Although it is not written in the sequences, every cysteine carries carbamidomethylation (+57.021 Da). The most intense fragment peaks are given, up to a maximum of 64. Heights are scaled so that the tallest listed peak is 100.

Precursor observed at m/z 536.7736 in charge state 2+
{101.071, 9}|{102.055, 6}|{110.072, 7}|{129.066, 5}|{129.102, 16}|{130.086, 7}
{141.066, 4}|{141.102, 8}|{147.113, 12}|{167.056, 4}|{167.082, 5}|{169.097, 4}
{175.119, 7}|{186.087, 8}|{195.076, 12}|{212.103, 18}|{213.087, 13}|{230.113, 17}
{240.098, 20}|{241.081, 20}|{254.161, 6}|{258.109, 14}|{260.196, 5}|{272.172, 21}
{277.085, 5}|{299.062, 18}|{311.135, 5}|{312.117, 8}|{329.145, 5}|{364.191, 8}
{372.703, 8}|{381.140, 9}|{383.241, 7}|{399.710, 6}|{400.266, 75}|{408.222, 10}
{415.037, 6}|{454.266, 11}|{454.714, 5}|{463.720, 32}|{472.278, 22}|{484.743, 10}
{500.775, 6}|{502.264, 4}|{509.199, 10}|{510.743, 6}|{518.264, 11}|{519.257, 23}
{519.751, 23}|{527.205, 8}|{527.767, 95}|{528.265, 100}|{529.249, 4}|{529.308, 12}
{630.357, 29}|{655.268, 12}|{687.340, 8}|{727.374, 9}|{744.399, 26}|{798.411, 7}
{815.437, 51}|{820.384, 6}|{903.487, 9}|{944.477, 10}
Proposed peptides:
  QEANTEPRK, probability 0.99
Modifications: none
Elemental formula: C43H73N15O17
Explained intensity: 69%
Bonds covered: 7 of 8
Protein: Signal recognition particle subunit SRP68 (SRP68, Q9UHB9)
Position in protein: 143-151
Peak assignments: 528.265 (precursor-NH3++), 527.767 (precursor-H2O++), 400.266 (y(3)), 815.437 (y(7)), 463.720 (b(8)++), 630.357 (y(5)), 744.399 (y(6)), 240.098 (b(2)-H2O), 241.081 (b(2)-NH3), 230.113 (a(2)), 129.102 (y(1)-H2O), 258.109 (b(2)), 529.308 (y(4)), 655.268 (b(6)-H2O), 147.113 (y(1)), 944.477 (y(8)), 408.222 (y(7)++), 727.374 (y(6)-NH3), 101.071 (a(1)), 186.087 (int. AN), 527.205 (b(5)-NH3), 312.117 (b(3)-NH3), 372.703 (y(6)++), 364.191 (y(6)-NH3++), 130.086 (y(1)-NH3), 798.411 (y(7)-NH3), 383.241 (y(3)-NH3), 254.161 (int. PR), 102.055 (imm E), 399.710 (y(7)-NH3++), 311.135 (b(3)-H2O), 329.145 (b(3)), 454.714 (b(8)-H2O++)

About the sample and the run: The biological material was derived from Homo sapiens. Sample details: material: cell line; strain: DOV13. Digestion protease: trypsin. Fragment ions were generated by HCD.